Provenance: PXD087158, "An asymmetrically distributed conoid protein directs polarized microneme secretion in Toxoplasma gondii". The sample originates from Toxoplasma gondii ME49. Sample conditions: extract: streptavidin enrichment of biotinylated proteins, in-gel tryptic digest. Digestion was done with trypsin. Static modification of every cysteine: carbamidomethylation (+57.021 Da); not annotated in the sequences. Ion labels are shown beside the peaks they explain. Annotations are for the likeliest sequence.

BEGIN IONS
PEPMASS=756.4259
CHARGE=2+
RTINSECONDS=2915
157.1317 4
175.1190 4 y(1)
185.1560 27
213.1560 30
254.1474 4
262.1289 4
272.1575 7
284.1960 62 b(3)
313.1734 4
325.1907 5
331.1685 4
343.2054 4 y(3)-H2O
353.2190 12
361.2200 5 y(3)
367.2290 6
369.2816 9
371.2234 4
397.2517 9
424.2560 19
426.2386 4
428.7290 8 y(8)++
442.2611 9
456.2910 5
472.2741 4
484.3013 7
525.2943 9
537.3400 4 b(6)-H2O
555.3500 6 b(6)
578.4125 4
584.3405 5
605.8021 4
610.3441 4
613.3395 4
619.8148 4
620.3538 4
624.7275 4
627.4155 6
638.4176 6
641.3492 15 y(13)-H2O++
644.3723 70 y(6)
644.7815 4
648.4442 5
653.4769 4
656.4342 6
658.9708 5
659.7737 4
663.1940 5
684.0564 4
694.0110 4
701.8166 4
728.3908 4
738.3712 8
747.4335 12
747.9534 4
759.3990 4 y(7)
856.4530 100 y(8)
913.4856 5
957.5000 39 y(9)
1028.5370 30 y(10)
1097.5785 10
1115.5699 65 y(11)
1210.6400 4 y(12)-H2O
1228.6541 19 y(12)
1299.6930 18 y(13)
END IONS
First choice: VIALSATPDPSVVSR (prob. 99%)
Modifications: none; Calculated mass: 1510.8355 Da; Error: +1.1 ppm; Intensity explained: 59%; From protein: Serine/threonine-protein phosphatase T (TGME49_312200, A0A125YH76); Stretches of unproven order: V1-I2, P10-V12, V13-S14